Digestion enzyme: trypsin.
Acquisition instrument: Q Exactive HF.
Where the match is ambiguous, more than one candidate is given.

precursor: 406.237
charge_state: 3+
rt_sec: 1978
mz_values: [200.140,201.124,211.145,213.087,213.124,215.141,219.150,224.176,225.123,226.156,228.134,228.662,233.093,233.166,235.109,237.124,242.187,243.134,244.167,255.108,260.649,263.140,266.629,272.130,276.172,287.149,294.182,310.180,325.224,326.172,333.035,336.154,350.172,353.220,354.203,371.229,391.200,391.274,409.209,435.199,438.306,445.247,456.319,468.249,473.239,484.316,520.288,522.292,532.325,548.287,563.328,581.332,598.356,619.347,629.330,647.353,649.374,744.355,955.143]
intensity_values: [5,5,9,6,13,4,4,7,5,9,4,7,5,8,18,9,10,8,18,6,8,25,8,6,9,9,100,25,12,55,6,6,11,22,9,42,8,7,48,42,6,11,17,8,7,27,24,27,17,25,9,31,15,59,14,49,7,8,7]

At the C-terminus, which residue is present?
That is lysine (K).

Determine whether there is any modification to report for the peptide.
No reportable modification.

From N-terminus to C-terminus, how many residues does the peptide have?
It contains 10 residues.

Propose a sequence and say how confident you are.
KIEINPIDFK (prob. 0.99)

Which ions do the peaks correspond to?
200.14: internal IN-CO
211.15: internal PI
215.14: internal IE-CO
224.18: b2-H2O+
225.12: internal IE-H2O
228.13: internal IN
242.19: b2+
243.13: internal IE
276.17: y2-H2O+
294.18: y2+
310.18: y5++
326.17: internal PID
353.22: b3-H2O+
354.20: b3-NH3+
371.23: b3+
391.20: y3-H2O+
409.21: y3+
456.32: a4+
473.24: internal PIDF
484.32: b4+
522.29: y4+
581.33: b5-NH3+
598.36: b5+
619.35: y5+

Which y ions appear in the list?
y2, y3, y4 and y5.

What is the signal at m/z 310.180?
The ion y5++ gives the peak at m/z 310.180; it corresponds to the last 5 residues (PIDFK), charge 2+.

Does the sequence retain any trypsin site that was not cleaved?
Missed after K1; count 1.

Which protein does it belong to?
Apolipophorin isoform X1 (LOC113521068, A0A6J1X726), residues 1253 to 1262.